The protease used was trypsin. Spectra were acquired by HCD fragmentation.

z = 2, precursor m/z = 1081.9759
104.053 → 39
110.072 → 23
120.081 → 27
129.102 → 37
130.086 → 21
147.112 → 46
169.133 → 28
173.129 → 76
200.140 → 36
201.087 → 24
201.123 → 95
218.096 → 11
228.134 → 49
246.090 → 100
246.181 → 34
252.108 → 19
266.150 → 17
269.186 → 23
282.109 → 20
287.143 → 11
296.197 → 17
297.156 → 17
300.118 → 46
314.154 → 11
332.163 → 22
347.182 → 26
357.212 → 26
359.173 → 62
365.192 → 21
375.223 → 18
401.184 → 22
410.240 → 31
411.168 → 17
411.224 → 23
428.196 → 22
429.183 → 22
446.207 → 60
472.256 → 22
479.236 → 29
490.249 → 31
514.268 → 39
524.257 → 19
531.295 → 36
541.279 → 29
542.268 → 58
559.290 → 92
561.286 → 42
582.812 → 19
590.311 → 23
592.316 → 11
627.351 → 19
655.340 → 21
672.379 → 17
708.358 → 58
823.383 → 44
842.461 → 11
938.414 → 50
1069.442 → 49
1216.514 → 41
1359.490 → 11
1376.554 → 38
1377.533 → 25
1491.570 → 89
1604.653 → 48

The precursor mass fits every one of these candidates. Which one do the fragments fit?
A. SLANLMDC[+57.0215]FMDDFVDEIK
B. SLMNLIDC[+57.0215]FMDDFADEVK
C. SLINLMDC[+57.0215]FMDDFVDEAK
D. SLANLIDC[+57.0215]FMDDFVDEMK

Which one? B, SLMNLIDC[+57.0215]FMDDFADEVK. Matching b and y ions: 2 for A, 18 for B, 11 for C and 2 for D.

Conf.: confident, 99%
Fragment ions: 147.112 y1, 246.181 y2, 375.223 y3, 490.249 y4, 561.286 y5, 708.358 y6, 823.383 y7, 938.414 y8, 1069.442 y9, 1216.514 y10, 1376.554 y11, 1491.570 y12, 1604.653 y13, 201.123 b2, 332.163 b3, 446.207 b4, 559.290 b5, 672.379 b6, 129.102 y1-H2O, 130.086 y1-NH3, 357.212 y3-H2O, 314.154 b3-H2O, 428.196 b4-H2O, 429.183 b4-NH3, 541.279 b5-H2O, 542.268 b5-NH3, 655.340 b6-NH3, 173.129 a2, 531.295 a5, 200.140 internal-NL-CO, 218.096 internal-MN-CO, 228.134 internal-NL, 246.090 internal-MN, 359.173 internal-LMN, 472.256 internal-LMNL, 104.053 imm. M, 120.081 imm. F